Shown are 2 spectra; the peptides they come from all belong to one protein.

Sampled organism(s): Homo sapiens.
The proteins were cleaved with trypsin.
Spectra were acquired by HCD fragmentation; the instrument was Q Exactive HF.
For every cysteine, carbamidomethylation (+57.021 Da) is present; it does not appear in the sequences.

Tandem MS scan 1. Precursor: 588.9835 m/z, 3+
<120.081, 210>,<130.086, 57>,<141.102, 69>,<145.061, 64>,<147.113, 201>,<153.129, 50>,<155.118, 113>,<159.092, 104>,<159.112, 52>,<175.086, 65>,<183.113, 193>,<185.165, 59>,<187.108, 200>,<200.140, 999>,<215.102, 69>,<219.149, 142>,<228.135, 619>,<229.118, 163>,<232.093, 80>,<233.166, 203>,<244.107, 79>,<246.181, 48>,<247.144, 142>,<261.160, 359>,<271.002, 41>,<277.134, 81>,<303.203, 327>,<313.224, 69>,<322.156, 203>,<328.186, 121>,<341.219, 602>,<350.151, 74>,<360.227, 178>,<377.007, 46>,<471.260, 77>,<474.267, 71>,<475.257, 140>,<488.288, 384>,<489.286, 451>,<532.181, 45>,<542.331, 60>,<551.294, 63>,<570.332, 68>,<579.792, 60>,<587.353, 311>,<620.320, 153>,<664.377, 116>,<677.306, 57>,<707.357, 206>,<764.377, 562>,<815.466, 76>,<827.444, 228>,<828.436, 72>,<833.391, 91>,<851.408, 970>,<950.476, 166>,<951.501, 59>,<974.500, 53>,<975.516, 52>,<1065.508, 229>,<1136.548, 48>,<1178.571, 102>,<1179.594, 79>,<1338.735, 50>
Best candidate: NILFVIDVSGSMWGVK - very strong, 99%
Fragment matches: [(200.140, "a2"), (851.408, "y8"), (228.135, "b2"), (341.219, "b3"), (764.377, "y7"), (489.286, "y4"), (488.288, "b4"), (261.160, "internal-LF"), (303.203, "y3"), (587.353, "b5"), (1065.508, "y10"), (120.081, "imm F"), (707.357, "y6"), (233.166, "internal-LF-CO"), (147.113, "y1"), (187.108, "internal-VS"), (360.227, "internal-LFV"), (950.476, "y9"), (229.118, "internal-ID"), (620.320, "y5"), (219.149, "internal-FV-CO"), (247.144, "internal-FV"), (475.257, "internal-FVID"), (328.186, "internal-VID"), (159.092, "imm W"), (833.391, "y8-H2O"), (232.093, "internal-SGS"), (244.107, "internal-WG"), (471.260, "b4-NH3"), (815.466, "b7"), (215.102, "internal-DV"), (313.224, "a3"), (570.332, "b5-NH3"), (145.061, "internal-SG"), (130.086, "y1-NH3"), (159.112, "internal-VS-CO"), (246.181, "y2")]

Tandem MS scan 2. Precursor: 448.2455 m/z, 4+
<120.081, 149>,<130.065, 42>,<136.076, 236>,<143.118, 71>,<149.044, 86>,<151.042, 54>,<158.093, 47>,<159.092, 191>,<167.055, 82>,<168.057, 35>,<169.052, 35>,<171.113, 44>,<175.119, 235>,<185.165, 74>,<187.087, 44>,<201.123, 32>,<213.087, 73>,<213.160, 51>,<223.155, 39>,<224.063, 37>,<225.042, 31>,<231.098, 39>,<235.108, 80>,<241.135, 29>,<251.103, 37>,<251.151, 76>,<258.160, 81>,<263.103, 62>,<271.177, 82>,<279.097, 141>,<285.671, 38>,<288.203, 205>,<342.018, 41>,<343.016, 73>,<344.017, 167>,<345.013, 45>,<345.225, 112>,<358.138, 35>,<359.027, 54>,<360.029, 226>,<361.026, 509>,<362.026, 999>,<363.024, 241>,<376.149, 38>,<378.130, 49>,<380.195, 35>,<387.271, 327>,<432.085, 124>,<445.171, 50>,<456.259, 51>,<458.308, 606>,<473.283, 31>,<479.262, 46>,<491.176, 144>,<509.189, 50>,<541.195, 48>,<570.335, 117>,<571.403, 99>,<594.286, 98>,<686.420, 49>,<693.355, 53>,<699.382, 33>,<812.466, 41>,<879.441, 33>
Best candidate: HLEVDVWVIEPQGLR - very strong, 99%
Fragment matches: [(175.119, "y1"), (288.203, "y2"), (159.092, "imm W"), (570.335, "y5"), (345.225, "y3"), (594.286, "b5"), (271.177, "y2-NH3"), (251.151, "b2"), (693.355, "b6"), (456.259, "y4-NH3"), (158.093, "y1-NH3"), (479.262, "b4"), (812.466, "y7"), (223.155, "a2"), (285.671, "y5++"), (380.195, "b3"), (699.382, "y6"), (879.441, "b7"), (473.283, "y4")]

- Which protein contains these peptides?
  Inter-alpha-trypsin inhibitor heavy chain H2 (ITIH2, P19823).

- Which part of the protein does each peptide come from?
  HLEVDVWVIEPQGLR (208-222), NILFVIDVSGSMWGVK (310-325).

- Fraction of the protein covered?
  3% coverage, from 31 of 946 residues.